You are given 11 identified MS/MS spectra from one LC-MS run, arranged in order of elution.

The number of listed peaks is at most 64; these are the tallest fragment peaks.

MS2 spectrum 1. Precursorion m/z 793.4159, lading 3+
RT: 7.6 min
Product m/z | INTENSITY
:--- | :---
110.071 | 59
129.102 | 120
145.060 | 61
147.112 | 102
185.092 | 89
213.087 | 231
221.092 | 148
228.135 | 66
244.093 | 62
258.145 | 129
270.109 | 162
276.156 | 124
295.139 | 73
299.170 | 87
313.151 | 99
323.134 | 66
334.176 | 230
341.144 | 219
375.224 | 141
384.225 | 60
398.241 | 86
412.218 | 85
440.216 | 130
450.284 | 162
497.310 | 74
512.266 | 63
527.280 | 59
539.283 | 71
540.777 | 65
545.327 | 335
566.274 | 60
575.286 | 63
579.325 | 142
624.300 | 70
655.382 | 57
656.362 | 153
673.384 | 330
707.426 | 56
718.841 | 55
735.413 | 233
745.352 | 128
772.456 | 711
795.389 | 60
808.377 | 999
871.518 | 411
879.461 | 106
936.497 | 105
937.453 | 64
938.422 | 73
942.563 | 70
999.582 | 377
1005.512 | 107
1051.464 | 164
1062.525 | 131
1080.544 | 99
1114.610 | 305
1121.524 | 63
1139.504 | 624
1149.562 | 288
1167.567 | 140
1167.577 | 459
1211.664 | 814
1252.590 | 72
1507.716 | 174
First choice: KALHEGVGSGSGSPDGAVVQGLVEK (confidence 99%)
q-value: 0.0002
Explained peaks: y12 = 1211.664, y7 = 772.456, b13 = 1167.577, y8 = 871.518, y10 = 999.582, y5 = 545.327, y6 = 673.384, y11 = 1114.610, b13-H2O = 1149.562, b7 = 735.413, int. PD = 213.087, int. PDGA = 341.144, b17 = 1507.716, int. PDG = 270.109, b4 = 450.284, y6-NH3 = 656.362, b5 = 579.325, y3 = 375.224, b12-H2O = 1062.525, int. PDGAV = 440.216, y2-H2O = 258.145, b17-H2O^2 = 745.352, y2 = 276.156, y1-H2O = 129.102, b11-H2O = 1005.512, b9 = 879.461, b10 = 936.497, y1 = 147.112, b12 = 1080.544, int. SP = 185.092, int. QGL = 299.170, int. AVVQ = 398.241, int. PDGAVV = 539.283, b14-NH3^2 = 624.300, y9 = 942.563, int. VQ = 228.135, b12^2 = 540.777, b21-NH3^2 = 937.453, b13-H2O^2 = 575.286, b11^2 = 512.266, int. DGA = 244.093, int. GS = 145.060, int. VVQG = 384.225, b18-NH3^2 = 795.389, immonium H = 110.071, y6-H2O = 655.382, b16^2 = 718.841

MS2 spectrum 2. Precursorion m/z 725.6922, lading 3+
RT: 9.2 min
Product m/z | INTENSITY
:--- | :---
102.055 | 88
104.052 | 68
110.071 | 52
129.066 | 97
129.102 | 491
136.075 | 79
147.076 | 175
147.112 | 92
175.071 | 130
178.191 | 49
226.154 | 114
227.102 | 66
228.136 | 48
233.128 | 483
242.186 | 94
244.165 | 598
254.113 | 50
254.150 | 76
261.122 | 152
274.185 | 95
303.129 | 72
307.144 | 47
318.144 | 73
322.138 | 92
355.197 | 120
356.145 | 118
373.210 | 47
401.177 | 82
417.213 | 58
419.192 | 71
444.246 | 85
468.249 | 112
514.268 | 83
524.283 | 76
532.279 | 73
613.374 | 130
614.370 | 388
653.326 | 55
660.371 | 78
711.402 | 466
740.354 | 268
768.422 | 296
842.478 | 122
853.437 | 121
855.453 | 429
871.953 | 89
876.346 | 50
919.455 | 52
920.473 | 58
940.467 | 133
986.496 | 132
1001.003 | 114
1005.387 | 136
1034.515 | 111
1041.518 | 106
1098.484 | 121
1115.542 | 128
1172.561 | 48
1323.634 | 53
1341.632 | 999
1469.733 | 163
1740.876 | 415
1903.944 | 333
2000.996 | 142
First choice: SSPYGTLKPEEMSGPGLAEPK (confidence 99%)
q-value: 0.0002
Explained peaks: y13 = 1341.632, y2 = 244.165, y1-H2O = 129.102, int. PY-CO = 233.128, y7 = 711.402, y9 = 855.453, y17 = 1740.876, y18 = 1903.944, y8 = 768.422, a2 = 147.076, y14 = 1469.733, int. PY = 261.122, y19 = 2000.996, y10 = 986.496, b2 = 175.071, y11 = 1115.542, y3-H2O = 355.197, int. PEE = 356.145, y2-H2O = 226.154, y19^2 = 1001.003, int. LK = 242.186, int. YGT = 322.138, y1 = 147.112, immonium E = 102.055, y4 = 444.246, immonium Y = 136.075, int. PYGTLK = 660.371, int. PYG = 318.144, int. PYGTL = 532.279, int. PYGT = 419.192, immonium M = 104.052, int. PE = 227.102, y13-H2O = 1323.634, b3-H2O = 254.113, y3 = 373.210

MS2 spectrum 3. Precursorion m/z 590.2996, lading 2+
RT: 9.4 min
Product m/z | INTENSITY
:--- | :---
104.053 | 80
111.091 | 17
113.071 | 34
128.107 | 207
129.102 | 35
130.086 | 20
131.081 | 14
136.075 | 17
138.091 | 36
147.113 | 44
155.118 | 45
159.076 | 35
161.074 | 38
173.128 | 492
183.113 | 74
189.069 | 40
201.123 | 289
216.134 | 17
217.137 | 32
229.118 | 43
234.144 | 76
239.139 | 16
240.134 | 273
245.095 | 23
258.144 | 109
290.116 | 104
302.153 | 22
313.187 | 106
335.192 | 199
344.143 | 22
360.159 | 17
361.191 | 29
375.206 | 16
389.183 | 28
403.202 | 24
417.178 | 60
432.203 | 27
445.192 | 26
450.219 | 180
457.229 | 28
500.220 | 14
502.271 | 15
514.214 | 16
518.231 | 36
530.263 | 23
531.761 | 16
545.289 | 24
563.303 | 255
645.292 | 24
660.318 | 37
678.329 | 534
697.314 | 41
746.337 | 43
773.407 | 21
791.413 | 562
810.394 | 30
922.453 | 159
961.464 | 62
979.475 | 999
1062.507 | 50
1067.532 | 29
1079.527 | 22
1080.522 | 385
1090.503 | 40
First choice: VTGMIDLDTSK (confidence 99%)
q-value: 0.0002
Explained peaks: y9 = 979.475, y7 = 791.413, y6 = 678.329, a2 = 173.128, y10 = 1080.522, b2 = 201.123, b3-H2O = 240.134, y5 = 563.303, y3 = 335.192, y4 = 450.219, y8 = 922.453, b3 = 258.144, int. TGM = 290.116, immonium M = 104.053, y2 = 234.144, b2-H2O = 183.113, y9-H2O = 961.464, int. GMID = 417.178, y10-H2O = 1062.507, y1 = 147.113, int. ID = 229.118, int. GM = 189.069, int. GM-CO = 161.074, y6-H2O = 660.318, int. TG = 159.076, y1-H2O = 129.102, a4 = 361.191, int. IDLD = 457.229, b4 = 389.183, int. DLDT = 445.192, int. TGMI = 403.202, y5-H2O = 545.289, int. DLD = 344.143, int. GMI = 302.153, y7-H2O = 773.407, y1-NH3 = 130.086, y2-H2O = 216.134, int. MID = 360.159, y10-H2O^2 = 531.761, b5 = 502.271, int. TG-CO = 131.081

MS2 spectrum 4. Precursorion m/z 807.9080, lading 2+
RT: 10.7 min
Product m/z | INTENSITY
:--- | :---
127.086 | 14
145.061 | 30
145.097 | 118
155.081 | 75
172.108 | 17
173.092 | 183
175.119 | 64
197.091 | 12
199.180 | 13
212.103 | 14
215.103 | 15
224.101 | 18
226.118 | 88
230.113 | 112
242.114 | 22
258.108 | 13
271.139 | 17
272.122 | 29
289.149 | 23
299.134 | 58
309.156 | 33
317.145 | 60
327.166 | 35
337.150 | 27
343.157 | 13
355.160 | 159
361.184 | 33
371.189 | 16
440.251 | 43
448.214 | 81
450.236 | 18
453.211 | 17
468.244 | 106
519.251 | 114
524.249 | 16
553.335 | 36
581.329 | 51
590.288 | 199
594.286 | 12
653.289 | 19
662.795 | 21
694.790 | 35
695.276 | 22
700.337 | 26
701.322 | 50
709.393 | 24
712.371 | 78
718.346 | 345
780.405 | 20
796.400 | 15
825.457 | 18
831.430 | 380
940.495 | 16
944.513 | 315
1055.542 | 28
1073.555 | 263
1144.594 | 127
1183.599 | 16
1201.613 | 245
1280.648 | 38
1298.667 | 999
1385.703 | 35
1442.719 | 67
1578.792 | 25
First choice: TAGSPGAELLQAASGER (confidence 99%)
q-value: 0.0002
Explained peaks: y13 = 1298.667, y8 = 831.430, y7 = 718.346, y9 = 944.513, y10 = 1073.555, y12 = 1201.613, y6 = 590.288, b2 = 173.092, int. PGAE = 355.160, y11 = 1144.594, a2 = 145.097, y5 = 519.251, b3 = 230.113, int. PGAEL = 468.244, int. PGA = 226.118, y4 = 448.214, b2-H2O = 155.081, y15 = 1442.719, y1 = 175.119, b4 = 317.145, b4-H2O = 299.134, int. PGAELL = 581.329, y7-NH3 = 701.322, y13-H2O = 1280.648, y14 = 1385.703, y3 = 361.184, int. GS = 145.061, y10-H2O = 1055.542, y7-H2O = 700.337, a4 = 289.149, int. GSP = 242.114, b8-H2O = 653.289, int. GSP-H2O = 224.101, int. QAA = 271.139, b6-H2O = 453.211, b7-H2O = 524.249, y12-H2O = 1183.599, int. GAEL = 371.189, b3-H2O = 212.103, int. GAE = 258.108

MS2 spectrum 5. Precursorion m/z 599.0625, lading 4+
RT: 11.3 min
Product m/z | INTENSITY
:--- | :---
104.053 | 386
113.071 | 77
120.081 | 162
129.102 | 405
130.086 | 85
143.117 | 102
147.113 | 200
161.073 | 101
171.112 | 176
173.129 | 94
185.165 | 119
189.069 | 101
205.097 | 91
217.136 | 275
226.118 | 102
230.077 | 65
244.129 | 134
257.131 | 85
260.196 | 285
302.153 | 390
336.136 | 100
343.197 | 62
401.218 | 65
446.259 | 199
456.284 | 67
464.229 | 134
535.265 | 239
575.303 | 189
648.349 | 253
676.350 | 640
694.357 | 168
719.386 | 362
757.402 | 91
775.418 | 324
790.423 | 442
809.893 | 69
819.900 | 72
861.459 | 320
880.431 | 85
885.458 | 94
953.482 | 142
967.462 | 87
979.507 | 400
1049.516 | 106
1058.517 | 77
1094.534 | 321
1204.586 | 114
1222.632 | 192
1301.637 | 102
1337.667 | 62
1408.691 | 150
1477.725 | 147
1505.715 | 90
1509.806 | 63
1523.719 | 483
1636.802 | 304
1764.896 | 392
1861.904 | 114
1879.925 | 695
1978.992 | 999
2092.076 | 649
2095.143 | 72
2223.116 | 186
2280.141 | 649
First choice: LGMIVDKIDADKDGFVTEGELK (confidence 99%)
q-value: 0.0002
Explained peaks: y18 = 1978.992, y17 = 1879.925, y19 = 2092.076, y21 = 2280.141, y6 = 676.350, y14 = 1523.719, y1-H2O = 129.102, y9 = 979.507, y16 = 1764.896, b3 = 302.153, immonium M = 104.053, y7 = 775.418, y10 = 1094.534, y15 = 1636.802, y2 = 260.196, y1 = 147.113, y4 = 446.259, y11 = 1222.632, y5 = 575.303, y20 = 2223.116, b2 = 171.112, immonium F = 120.081, y13 = 1408.691, int. DK = 244.129, y17-H2O = 1861.904, a2 = 143.117, int. GM-CO = 161.073, int. GM = 189.069, int. GF = 205.097, y7-H2O = 757.402, y14-H2O = 1505.715, y1-NH3 = 130.086, b20-H2O^2 = 1058.517, y15-H2O^2 = 809.893, int. IVDK = 456.284, int. GMIV = 401.218, int. VDK = 343.197, y12 = 1337.667

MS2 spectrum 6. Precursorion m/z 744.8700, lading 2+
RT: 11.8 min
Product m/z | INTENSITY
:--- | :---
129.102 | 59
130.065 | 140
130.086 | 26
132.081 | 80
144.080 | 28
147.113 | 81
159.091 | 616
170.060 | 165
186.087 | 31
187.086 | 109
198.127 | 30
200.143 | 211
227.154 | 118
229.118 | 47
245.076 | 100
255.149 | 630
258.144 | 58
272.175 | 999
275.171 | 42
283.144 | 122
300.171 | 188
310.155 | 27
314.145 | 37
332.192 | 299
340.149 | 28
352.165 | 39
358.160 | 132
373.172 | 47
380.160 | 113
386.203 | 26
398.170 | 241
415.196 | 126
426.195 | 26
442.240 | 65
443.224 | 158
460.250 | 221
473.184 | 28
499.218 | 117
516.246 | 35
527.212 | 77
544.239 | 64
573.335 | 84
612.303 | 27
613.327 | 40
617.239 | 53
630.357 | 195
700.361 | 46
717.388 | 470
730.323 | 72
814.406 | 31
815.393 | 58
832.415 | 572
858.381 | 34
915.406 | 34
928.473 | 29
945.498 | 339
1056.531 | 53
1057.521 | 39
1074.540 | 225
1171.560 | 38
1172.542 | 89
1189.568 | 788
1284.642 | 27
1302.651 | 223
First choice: WLDELDSGLQGQK (confidence 99%)
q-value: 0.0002
Explained peaks: a2 = 272.175, y11 = 1189.568, immonium W = 159.091, y8 = 832.415, y7 = 717.388, y9 = 945.498, y3 = 332.192, y10 = 1074.540, y12 = 1302.651, y4 = 460.250, y6 = 630.357, b2 = 300.171, y4-NH3 = 443.224, int. LDE = 358.160, b3 = 415.196, int. DE = 245.076, y11-NH3 = 1172.542, y5 = 573.335, y1 = 147.113, y4-H2O = 442.240, b4 = 544.239, y1-H2O = 129.102, y8-NH3 = 815.393, y2-NH3 = 258.144, y10-H2O = 1056.531, int. LD = 229.118, int. LDSG = 373.172, y7-NH3 = 700.361, y2 = 275.171, y6-NH3 = 613.327, y10-NH3 = 1057.521, y11-H2O = 1171.560, int. QGQ = 314.145, a4 = 516.246, int. QG = 186.087, y8-H2O = 814.406, y9-NH3 = 928.473, int. LDE-H2O = 340.149, int. DELD = 473.184, y12-H2O = 1284.642, int. SGLQ = 386.203, y1-NH3 = 130.086

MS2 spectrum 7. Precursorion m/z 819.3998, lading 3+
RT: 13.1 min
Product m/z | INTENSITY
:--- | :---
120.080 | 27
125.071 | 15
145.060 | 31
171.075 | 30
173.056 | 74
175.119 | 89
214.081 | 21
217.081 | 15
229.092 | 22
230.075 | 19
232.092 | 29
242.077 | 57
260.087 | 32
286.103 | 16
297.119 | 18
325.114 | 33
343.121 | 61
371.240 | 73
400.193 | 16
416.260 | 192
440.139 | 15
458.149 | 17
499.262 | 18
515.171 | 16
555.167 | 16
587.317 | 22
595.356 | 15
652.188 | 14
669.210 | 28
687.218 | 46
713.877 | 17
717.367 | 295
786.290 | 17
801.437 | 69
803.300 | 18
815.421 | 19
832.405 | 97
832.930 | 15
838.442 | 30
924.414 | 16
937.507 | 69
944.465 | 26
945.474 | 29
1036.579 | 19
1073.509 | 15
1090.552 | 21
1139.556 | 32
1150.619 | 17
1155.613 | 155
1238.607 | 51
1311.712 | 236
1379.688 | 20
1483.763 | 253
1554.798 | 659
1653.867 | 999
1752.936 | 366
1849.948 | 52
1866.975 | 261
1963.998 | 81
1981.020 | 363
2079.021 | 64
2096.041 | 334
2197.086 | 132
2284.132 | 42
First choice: DGSTDNNVVAGDRPLIDWDQIR (confidence 99%)
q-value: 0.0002
Explained peaks: y14 = 1653.867, y13 = 1554.798, y15 = 1752.936, y17 = 1981.020, y18 = 2096.041, y5 = 717.367, y16 = 1866.975, y12 = 1483.763, y10 = 1311.712, y3 = 416.260, y9 = 1155.613, y19 = 2197.086, y1 = 175.119, y17-NH3 = 1963.998, b2 = 173.056, y18-NH3 = 2079.021, b4-H2O = 343.121, b3-H2O = 242.077, y16-NH3 = 1849.948, b7-NH3 = 687.218, y20 = 2284.132, b3 = 260.087, a2 = 145.060, y7 = 945.474, a3 = 232.092, int. NN = 229.092, int. DN = 230.075, b5-H2O = 458.149, y11^2 = 713.877, b8-NH3 = 786.290, int. AGDR = 400.193, int. TD = 217.081

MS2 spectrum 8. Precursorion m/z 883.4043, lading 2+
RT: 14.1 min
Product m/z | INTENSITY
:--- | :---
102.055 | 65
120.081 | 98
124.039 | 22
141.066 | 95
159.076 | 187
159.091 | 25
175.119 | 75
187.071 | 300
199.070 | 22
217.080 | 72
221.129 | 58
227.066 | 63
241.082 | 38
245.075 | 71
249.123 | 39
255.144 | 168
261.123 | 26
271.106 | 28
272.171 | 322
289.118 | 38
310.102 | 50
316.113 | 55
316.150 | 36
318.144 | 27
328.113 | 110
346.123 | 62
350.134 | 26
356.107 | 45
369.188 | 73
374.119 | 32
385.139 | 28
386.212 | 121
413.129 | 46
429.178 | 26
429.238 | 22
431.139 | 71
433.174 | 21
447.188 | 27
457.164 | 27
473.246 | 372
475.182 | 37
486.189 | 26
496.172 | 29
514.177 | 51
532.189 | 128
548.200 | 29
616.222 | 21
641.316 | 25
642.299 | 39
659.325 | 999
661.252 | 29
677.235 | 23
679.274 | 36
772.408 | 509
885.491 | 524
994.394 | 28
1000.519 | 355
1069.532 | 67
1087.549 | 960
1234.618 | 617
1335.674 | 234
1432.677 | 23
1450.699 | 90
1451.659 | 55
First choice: GEEDTFSDLIWSNPR (confidence 99%)
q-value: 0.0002
Explained peaks: y5 = 659.325, y9 = 1087.549, y10 = 1234.618, y7 = 885.491, y6 = 772.408, y4 = 473.246, y8 = 1000.519, y2 = 272.171, b2 = 187.071, y11 = 1335.674, a2 = 159.076, y2-NH3 = 255.144, b5 = 532.189, y3 = 386.212, int. EDT-H2O = 328.113, immonium F = 120.081, y12 = 1450.699, y1 = 175.119, y3-NH3 = 369.188, int. DT = 217.080, b4 = 431.139, int. ED = 245.075, y9-H2O = 1069.532, immonium E = 102.055, int. ED-H2O = 227.066, int. EDT = 346.123, int. TF-CO = 221.129, b3 = 316.113, b5-H2O = 514.177, b4-H2O = 413.129, int. EED-H2O = 356.107, int. TF = 249.123, y5-NH3 = 642.299, int. SDL = 316.150, int. EED = 374.119, b6-H2O = 661.252, b9 = 994.394, int. FSD = 350.134, y5-H2O = 641.316, immonium W = 159.091, y12-H2O = 1432.677, int. DT-H2O = 199.070

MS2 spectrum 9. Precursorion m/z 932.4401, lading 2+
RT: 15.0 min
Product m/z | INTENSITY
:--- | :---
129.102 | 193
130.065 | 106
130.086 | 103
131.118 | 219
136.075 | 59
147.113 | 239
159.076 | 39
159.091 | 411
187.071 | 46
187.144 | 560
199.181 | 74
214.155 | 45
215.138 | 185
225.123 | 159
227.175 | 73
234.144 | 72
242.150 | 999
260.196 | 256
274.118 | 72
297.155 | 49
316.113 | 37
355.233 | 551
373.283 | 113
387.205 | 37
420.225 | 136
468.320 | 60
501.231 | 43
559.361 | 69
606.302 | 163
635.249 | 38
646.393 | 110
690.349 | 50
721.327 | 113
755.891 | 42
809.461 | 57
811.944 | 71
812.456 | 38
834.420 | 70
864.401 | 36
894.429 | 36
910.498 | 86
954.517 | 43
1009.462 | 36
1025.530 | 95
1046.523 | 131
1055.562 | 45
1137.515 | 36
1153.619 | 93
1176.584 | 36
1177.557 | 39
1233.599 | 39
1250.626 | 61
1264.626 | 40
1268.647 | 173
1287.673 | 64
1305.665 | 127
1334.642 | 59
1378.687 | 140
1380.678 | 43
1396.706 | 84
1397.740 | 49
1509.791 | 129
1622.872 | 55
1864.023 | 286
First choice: TIADESAENVIDWWSK (confidence 99%)
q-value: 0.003
Explained peaks: a2 = 187.144, immonium W = 159.091, y1 = 147.113, y1-H2O = 129.102, b2 = 215.138, y4 = 606.302, y3 = 420.225, y5 = 721.327, y1-NH3 = 130.086, y2 = 234.144, y6 = 834.420, y11 = 1334.642, int. ADE = 316.113, y9 = 1176.584

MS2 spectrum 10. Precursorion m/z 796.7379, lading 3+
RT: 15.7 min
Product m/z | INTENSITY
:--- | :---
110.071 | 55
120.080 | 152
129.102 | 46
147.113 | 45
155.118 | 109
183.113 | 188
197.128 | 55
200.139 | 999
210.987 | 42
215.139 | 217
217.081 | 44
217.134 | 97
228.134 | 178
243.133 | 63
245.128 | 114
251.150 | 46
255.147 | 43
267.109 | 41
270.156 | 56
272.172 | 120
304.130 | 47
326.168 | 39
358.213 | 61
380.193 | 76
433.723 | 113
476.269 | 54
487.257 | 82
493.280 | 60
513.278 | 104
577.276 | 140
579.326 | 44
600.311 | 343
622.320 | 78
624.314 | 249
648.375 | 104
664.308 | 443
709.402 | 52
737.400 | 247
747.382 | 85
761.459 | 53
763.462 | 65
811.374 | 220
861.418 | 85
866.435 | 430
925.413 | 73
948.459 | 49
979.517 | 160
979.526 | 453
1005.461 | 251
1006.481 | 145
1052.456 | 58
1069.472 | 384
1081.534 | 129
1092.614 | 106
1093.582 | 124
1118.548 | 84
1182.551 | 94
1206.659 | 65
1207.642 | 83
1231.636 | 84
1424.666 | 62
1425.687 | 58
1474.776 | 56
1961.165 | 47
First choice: NLPFLEHLELIGSNFSSAM[Oxidation]PR (confidence 99%)
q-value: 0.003
Explained peaks: a2 = 200.139, y6 = 664.308, y10 = 1069.472, y6-CH4SO = 600.311, int. PFLEH = 624.314, int. PFLEHL = 737.400, y7 = 811.374, b2 = 228.134, immonium F = 120.080, y5 = 577.276, y2 = 272.172, y5-CH4SO = 513.278, y11 = 1182.551, y8-CH4SO = 861.418, y7-CH4SO = 747.382, y12-CH4SO = 1231.636, int. PFLE = 487.257, int. LEH = 380.193, y8 = 925.413, b10 = 1206.659, y13 = 1424.666, int. LPF = 358.213, y10-NH3 = 1052.456, immonium H = 110.071, y9-CH4SO = 948.459, y2-NH3 = 255.147

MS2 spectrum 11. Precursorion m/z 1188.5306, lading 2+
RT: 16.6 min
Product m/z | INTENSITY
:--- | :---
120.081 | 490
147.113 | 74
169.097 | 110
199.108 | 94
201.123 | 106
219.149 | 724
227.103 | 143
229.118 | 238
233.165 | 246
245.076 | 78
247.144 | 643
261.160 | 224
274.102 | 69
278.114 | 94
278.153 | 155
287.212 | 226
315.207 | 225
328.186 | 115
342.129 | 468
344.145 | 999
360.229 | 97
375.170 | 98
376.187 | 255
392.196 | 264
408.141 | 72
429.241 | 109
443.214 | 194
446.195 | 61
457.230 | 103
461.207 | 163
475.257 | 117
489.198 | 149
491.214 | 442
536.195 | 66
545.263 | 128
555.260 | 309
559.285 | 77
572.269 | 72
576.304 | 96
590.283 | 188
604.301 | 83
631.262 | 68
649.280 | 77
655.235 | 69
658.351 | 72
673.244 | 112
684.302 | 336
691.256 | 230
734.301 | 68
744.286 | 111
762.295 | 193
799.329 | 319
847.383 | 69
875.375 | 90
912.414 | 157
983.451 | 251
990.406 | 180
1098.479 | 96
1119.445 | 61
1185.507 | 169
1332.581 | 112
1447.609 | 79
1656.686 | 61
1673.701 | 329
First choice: VFLDDLPEDFSDALDEYNMK (confidence 99%)
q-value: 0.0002
Explained peaks: int. LDD = 344.145, a2 = 219.149, b2 = 247.144, immonium F = 120.081, int. PED = 342.129, int. FLDD = 491.214, y5 = 684.302, y14 = 1673.701, y6 = 799.329, y4 = 555.260, y3 = 392.196, int. FLD = 376.187, y8 = 983.451, int. FL-CO = 233.165, int. LD = 229.118, int. PEDFSD = 691.256, int. FL = 261.160, b5 = 590.283, y10 = 1185.507, y7 = 912.414, y2 = 278.153, int. PEDF = 489.198, int. PE = 227.103, b4 = 475.257, y11 = 1332.581, int. LD-CO = 201.123, int. LDDL = 457.230, y3-NH3 = 375.170, b3 = 360.229, y9 = 1098.479, int. YN = 278.114, int. PE-CO = 199.108, y12 = 1447.609, int. ED = 245.076, y1 = 147.113, b5-H2O = 572.269, int. DEY = 408.141, int. SDA = 274.102, y14-NH3 = 1656.686

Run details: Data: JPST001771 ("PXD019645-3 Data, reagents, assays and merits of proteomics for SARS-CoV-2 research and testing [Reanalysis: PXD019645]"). Sample conditions: material: cells. Proteolysis: trypsin. MS used: Orbitrap Fusion Lumos.